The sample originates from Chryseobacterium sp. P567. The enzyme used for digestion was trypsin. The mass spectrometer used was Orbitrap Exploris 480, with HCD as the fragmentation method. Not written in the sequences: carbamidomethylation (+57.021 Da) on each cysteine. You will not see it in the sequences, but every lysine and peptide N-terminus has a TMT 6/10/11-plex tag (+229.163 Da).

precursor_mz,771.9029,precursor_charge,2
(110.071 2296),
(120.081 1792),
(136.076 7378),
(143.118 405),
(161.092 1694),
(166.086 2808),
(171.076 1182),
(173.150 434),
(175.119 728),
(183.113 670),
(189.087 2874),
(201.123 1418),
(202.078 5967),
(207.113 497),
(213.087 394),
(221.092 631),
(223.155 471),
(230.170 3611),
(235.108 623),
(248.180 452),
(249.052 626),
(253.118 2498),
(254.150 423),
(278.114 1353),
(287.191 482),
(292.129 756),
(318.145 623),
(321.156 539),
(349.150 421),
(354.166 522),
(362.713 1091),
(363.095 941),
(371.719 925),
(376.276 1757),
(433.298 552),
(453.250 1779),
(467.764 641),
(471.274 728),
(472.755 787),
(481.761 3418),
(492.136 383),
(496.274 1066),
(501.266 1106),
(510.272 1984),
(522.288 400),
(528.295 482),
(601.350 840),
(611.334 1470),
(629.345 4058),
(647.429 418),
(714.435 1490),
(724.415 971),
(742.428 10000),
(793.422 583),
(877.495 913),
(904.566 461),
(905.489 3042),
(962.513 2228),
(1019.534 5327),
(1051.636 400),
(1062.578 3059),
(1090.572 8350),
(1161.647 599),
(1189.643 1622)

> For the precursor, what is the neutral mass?
Neutral mass: 1541.791 Da; formula: (m/z − 1.00728) × 2.

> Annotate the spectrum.
120.081 F immonium, 136.076 Y immonium, 161.092 int(TS-CO), 166.086 y1+, 171.076 int(TS-H2O), 183.113 int(VT-H2O), 189.087 int(TS), 201.123 int(VT), 221.092 int(YG), 230.170 intact tag, 235.108 y2-H2O+, 253.118 y2+, 278.114 int(YGG), 287.191 b1+, 349.150 int(YGGA), 354.166 y3+, 471.274 b3+, 528.295 b4+, 601.350 a5+, 611.334 b5-H2O+, 629.345 b5+, 714.435 a6+, 724.415 b6-H2O+, 742.428 b6+, 877.495 a7+, 905.489 b7+, 962.513 b8+, 1019.534 b9+, 1062.578 a10+, 1090.572 b10+, 1161.647 a11+, 1189.643 b11+

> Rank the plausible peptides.
* GPSGTLYGGAVTSF, confident